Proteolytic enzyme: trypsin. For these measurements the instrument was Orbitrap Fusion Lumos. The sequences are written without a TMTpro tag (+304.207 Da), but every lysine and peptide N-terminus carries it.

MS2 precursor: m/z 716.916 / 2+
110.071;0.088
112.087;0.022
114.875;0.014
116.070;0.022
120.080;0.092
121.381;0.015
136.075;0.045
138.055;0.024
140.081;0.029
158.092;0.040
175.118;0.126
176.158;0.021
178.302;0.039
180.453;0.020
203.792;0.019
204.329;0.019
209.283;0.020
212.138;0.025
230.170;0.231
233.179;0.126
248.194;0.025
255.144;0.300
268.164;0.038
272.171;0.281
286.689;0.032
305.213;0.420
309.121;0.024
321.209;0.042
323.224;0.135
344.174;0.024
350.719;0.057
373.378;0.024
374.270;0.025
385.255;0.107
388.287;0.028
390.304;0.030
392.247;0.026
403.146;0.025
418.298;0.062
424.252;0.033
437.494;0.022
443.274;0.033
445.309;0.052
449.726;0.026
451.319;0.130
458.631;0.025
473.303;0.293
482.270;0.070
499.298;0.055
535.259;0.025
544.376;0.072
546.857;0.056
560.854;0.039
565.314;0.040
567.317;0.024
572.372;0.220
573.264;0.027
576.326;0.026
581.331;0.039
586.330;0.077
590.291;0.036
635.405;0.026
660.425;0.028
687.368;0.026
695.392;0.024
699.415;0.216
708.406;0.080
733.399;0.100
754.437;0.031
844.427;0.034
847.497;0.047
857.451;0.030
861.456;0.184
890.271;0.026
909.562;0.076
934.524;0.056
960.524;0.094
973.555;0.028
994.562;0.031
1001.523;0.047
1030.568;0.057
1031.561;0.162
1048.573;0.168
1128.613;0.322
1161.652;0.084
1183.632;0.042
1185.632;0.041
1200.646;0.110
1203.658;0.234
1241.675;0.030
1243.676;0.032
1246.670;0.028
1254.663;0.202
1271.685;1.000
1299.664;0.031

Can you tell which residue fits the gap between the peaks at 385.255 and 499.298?
The step is 114.043; asparagine (N) has residue mass 114.043 and matches it.

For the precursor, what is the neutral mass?
1431.817 Da, calculated as (m/z − 1.00728) × 2.

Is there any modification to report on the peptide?
Negative.

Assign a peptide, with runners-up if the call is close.
* PAVQFSNLPR: firm

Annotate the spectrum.
112.087 → imm R-NH3
120.080 → imm F
158.092 → y1-NH3
175.118 → y1
255.144 → y2-NH3
272.171 → y2
305.213 → cleaved tag
374.270 → a1
385.255 → y3
445.309 → a2
473.303 → b2
482.270 → y4-NH3
499.298 → y4
544.376 → a3
572.372 → b3
586.330 → y5
708.406 → precursor-NH3 2+
733.399 → y6
844.427 → y7-NH3
847.497 → b5
861.456 → y7
934.524 → b6
960.524 → y8
1030.568 → b7-H2O
1031.561 → y9
1048.573 → b7
1161.652 → b8
1241.675 → b9-NH3

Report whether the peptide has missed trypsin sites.
No site was missed.

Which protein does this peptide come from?
Protein DDI1 homolog 2 (Ddi2, A2ADY9), residues 84 to 93.

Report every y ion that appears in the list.
y1, y2, y3, y4, y5, y6, y7, y8 and y9.

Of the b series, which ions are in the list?
b2, b3, b5, b6, b7 and b8.